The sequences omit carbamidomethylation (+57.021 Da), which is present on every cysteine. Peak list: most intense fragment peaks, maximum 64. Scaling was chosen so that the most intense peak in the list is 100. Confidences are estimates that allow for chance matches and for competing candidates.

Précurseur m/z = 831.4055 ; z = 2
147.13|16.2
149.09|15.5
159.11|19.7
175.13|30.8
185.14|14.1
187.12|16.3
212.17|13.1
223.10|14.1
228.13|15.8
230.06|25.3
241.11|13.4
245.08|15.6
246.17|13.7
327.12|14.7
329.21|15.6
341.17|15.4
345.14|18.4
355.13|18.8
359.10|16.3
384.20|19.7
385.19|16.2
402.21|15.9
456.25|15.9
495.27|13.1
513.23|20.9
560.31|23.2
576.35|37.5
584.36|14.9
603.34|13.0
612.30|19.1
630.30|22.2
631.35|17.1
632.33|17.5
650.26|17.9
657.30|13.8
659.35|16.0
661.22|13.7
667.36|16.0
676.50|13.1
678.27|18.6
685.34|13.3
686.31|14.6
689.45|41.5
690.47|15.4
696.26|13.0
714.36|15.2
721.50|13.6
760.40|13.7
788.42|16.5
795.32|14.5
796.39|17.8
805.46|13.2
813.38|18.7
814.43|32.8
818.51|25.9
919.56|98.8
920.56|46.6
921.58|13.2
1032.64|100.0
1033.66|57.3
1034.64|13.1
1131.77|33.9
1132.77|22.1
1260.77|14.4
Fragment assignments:
- y1, 175.13
- y3, 345.14
- y6, 576.35
- y7, 689.45
- y8, 818.51
- y9, 919.56
- y10, 1032.64
- y11, 1131.77
- y12, 1260.77
- b3, 230.06
- b5, 402.21
- b7, 630.30
- b3-H2O, 212.17
- b5-H2O, 384.20
- b6-H2O, 513.23
- b7-H2O, 612.30
- y7 iso1, 690.47
- y9 iso1, 920.56
- y10 iso1, 1033.66
- y11 iso1, 1132.77
Proposed sequence: GDGGDEVITELGSSGLR 99%
Modified residues: none
Calculated monoisotopic mass: 1660.7904 Da
Mass error: +3.6 ppm
Backbone bonds with an ion: 10 of 16
Protein: Uncharacterized protein (Tb09.160.0410, Q38G00)
Taxon: Trypanosoma brucei
Precursor neutral mass: 1660.796 Da

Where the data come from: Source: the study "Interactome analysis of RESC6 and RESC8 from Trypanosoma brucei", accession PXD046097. organism=Trypanosoma brucei. Sample conditions: strain: procyclic form 29-13; material: mitochondrial extract; extract: streptavidin pulldown of biotinylated proteins; genotype: RESC8-TurboID, RESC14 RNAi. Digested with trypsin. Mass spectrometer Orbitrap Fusion Lumos, fragmentation HCD. Low-resolution MS/MS; allow 0.5 m/z on fragment masses.